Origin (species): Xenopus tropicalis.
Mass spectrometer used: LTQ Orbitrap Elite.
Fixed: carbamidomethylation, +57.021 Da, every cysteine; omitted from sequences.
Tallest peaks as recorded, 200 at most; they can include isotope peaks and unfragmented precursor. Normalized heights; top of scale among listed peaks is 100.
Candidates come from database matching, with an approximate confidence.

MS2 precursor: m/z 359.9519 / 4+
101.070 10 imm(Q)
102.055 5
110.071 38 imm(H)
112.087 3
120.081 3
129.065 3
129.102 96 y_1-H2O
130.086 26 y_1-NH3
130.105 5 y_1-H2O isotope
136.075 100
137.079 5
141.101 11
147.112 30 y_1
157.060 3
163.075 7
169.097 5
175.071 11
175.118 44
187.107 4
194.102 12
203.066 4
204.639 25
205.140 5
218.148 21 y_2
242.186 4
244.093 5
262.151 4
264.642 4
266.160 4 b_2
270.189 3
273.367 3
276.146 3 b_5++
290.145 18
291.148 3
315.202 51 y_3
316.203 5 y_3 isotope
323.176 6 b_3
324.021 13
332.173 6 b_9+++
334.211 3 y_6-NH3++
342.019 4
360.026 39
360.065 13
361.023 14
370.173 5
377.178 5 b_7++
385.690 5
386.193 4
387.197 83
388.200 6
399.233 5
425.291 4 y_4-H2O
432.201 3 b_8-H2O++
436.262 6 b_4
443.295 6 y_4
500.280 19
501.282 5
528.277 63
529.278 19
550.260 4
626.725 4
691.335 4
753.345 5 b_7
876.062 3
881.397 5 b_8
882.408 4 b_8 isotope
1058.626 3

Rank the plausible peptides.
HKGLDSN[+0.9840]QLKPAK
Posterior probability: 95%
Next best: none in contention